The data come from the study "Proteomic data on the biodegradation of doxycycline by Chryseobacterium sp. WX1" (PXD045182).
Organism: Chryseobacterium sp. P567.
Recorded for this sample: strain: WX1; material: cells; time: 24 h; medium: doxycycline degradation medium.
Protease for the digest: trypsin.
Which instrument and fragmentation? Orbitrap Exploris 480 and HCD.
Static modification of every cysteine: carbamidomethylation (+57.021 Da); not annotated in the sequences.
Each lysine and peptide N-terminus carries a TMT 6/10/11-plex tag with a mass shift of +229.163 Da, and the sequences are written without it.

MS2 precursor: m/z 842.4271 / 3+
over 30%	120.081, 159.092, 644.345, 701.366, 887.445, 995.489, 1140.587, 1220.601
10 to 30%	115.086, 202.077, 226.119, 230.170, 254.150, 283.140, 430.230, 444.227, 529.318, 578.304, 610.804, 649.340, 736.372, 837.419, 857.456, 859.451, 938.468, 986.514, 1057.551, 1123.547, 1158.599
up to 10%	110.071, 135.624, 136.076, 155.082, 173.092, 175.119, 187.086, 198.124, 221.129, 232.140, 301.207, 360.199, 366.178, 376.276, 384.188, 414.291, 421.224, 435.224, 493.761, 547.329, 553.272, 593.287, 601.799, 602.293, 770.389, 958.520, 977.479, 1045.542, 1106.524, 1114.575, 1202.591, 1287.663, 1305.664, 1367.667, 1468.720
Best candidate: ALDN[+0.9840]GWVATFPQGTTSAFAQGR
Probability: 99%
Also possible: none
PTMs: deamidation on N4
Theoretical neutral mass: 2524.2549 Da
Observed mass: 2524.259 Da
Identified fragments: 120.081 is imm(F); 155.082 is internal AT-H2O; 159.092 is imm(W); 173.092 is internal AT; 175.119 is y1; 198.124 is internal PQ-CO; 226.119 is internal PQ; 230.170 is whole tag; 232.140 is y2; 283.140 is internal PQG; 301.207 is b1; 360.199 is y3; 384.188 is internal PQGT; 414.291 is b2; 529.318 is b3; 553.272 is y11-H2O++; 578.304 is y5; 601.799 is y12-H2O++; 602.293 is y12-NH3++; 610.804 is y12++; 644.345 is b4; 649.340 is y6; 701.366 is b5; 736.372 is y7; 837.419 is y8; 859.451 is a6; 887.445 is b6; 938.468 is y9; 958.520 is a7; 977.479 is y10-H2O; 986.514 is b7; 995.489 is y10; 1057.551 is b8; 1106.524 is y11-NH3; 1123.547 is y11; 1140.587 is b9-H2O; 1158.599 is b9; 1202.591 is y12-H2O; 1220.601 is y12; 1287.663 is b10-H2O; 1305.664 is b10; 1367.667 is y13; 1468.720 is y14